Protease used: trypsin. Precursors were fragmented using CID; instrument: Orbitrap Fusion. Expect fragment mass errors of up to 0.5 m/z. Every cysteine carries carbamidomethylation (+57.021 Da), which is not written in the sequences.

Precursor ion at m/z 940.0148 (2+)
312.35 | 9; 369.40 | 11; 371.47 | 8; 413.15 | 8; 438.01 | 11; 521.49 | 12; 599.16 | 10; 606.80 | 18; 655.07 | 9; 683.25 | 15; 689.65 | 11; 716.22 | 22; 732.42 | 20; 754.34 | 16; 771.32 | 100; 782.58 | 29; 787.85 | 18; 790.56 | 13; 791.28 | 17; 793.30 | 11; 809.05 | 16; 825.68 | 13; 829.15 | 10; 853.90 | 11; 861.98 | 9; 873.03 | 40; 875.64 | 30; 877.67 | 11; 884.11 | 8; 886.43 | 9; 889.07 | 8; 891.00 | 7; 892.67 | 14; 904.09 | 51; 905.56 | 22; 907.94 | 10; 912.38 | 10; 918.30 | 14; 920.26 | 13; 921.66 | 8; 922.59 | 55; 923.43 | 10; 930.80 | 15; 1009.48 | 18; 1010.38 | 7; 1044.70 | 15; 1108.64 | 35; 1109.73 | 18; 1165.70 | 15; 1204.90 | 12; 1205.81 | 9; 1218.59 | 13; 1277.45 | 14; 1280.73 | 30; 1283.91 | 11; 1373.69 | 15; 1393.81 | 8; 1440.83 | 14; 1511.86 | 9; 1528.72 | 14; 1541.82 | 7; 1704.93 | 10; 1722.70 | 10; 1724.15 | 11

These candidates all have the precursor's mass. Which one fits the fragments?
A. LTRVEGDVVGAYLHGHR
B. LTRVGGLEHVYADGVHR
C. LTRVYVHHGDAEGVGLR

Answer: A

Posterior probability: 99%
Fragment ions:
m/z 312.35: y2
m/z 369.40: y3
m/z 782.58: y6
m/z 1108.64: y10
m/z 1280.73: y12
m/z 371.47: b3
m/z 599.16: b5
m/z 771.32: b7
m/z 1373.69: b13
m/z 1704.93: b16
m/z 754.34: b7-17
m/z 1009.48: y9 or b10-17
m/z 930.80: prec-18(2+)
m/z 1109.73: y10 iso1